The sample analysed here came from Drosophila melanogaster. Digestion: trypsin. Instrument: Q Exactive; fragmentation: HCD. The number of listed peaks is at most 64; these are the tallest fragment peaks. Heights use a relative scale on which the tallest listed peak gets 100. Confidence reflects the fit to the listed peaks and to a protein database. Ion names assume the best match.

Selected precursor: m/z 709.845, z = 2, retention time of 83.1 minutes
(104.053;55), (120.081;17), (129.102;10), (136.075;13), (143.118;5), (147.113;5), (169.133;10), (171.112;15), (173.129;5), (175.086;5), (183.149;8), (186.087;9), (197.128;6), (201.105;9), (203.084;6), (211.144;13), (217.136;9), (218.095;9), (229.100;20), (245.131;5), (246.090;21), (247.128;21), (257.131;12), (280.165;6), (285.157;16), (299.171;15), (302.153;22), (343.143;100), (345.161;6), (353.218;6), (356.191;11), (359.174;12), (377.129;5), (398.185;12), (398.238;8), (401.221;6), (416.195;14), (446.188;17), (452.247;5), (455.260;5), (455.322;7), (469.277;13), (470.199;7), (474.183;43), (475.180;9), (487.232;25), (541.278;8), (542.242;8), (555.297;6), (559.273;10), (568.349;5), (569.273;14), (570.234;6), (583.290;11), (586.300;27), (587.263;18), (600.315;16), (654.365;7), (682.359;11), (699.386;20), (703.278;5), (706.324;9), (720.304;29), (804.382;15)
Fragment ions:
247.128 → y2
720.304 → y6
171.112 → b2
302.153 → b3
401.221 → b4
586.300 → b6
699.386 → b7
475.180 → y4-NH3
703.278 → y6-NH3
569.273 → b6-NH3
682.359 → b7-NH3
143.118 → a2
285.157 → internal-VNA
299.171 → internal-NAI
343.143 → internal-PMN
345.161 → internal-MVN
359.174 → internal-NML
377.129 → internal-MNM
398.238 → internal-VNAI
416.195 → internal-AMVN
474.183 → internal-PMNM
587.263 → internal-PMNML
104.053 → imm M
Peptide candidates: {"VAMVNAIPMNMLD": "firm"}
Modifications: none | Monoisotopic mass: 1417.6768 Da | Bond coverage: 6 of 12 | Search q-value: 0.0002 | Protein match: FACT complex subunit spt16 (dre4, Q8IRG6) | Protein's organism: Drosophila melanogaster | Observed mass: 1417.675 Da | Peptide ends: one end was not made by the enzyme